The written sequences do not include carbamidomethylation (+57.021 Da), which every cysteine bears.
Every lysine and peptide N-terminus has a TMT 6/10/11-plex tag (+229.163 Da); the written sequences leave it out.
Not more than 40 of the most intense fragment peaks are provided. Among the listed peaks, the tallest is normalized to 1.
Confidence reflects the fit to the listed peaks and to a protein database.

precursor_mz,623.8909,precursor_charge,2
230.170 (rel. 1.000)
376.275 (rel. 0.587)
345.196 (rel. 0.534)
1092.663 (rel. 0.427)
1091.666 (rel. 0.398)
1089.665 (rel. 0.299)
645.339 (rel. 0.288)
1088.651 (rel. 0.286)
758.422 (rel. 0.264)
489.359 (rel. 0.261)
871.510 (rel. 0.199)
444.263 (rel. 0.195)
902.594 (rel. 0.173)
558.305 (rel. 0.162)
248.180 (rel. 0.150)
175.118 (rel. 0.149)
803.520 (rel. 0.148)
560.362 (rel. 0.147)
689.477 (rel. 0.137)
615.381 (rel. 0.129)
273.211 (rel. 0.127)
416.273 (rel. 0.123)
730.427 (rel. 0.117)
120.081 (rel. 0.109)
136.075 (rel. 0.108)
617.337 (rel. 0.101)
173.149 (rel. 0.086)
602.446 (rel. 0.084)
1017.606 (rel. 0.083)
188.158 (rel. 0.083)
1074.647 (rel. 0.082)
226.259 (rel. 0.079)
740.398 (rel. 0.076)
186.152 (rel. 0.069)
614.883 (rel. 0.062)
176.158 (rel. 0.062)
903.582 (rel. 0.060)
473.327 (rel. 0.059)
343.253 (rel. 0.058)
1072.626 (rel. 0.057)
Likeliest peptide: DVNSLLK
ID confidence: 0.99
Matched intensity: 59%
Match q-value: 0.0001
Species: Homo sapiens
Observed mass: 1245.767 Da
Fragment ions: 230.17 = intact tag; 376.28 = y1; 345.20 = b1; 645.34 = b4; 758.42 = b5; 489.36 = y2; 871.51 = b6; 444.26 = b2; 902.59 = y6; 558.31 = b3; 803.52 = y5; 689.48 = y4; 615.38 = p-NH3²⁺; 416.27 = a2; 730.43 = a5; 602.45 = y3; 614.88 = p-H2O²⁺

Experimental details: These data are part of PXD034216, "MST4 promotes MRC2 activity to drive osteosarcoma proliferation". Species of origin: Homo sapiens. Recorded for this sample: strain: SaOS-2; material: osteosarcoma cells; tmt mix: MST4 overexpression and empty vector control, three replicates each. The proteins underwent trypsin digestion. Instrument: Orbitrap Fusion (fragmentation by HCD).